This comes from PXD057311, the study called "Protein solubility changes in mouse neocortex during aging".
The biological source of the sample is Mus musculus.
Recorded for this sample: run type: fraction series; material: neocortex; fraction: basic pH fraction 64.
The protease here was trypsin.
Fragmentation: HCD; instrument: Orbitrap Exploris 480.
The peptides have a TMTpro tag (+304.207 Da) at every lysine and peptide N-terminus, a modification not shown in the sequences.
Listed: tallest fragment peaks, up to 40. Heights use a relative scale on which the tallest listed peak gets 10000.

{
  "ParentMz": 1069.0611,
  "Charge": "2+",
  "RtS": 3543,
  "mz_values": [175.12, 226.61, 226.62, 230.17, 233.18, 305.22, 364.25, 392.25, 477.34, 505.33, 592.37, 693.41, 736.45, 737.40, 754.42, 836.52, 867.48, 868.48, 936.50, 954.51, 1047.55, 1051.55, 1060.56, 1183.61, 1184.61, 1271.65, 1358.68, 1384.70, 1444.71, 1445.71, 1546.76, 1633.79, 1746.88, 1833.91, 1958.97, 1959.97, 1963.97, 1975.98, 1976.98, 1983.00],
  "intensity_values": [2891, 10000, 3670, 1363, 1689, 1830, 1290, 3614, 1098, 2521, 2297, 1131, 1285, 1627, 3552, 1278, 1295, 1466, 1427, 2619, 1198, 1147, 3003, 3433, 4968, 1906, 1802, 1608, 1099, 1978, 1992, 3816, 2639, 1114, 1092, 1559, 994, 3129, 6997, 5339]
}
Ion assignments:
  175.12 y1 +R
  754.42 y8
  1183.61 y13
  1444.71 y16 +SSS
  392.25 b1 +S
  505.33 b2 +L
  592.37 b3 +S
  693.41 b4 +T
  867.48 b6 +SS
  954.51 b7 +S
  737.40 y8-NH3
  936.50 b7-H2O
  364.25 a1
  477.34 a2
  1060.56 precursor-NH3 2+
  305.22 cleaved tag
  1184.61 y13 iso1
Assignment: SLSTSSSPSSGTPGPSGLAR
Confidence in the match: 90%
Modifications: only the fixed ones
Chemical formula: C82[13C]7H150N24[15N]2O34
Precursor error: +4.4 ppm
Intensity explained: 40%
Bonds covered: 8 of 19
Source protein: Myocardin-related transcription factor A (Mrtfa, Q8K4J6)
Residues whose order the peaks leave open: P8-T12, P13-A19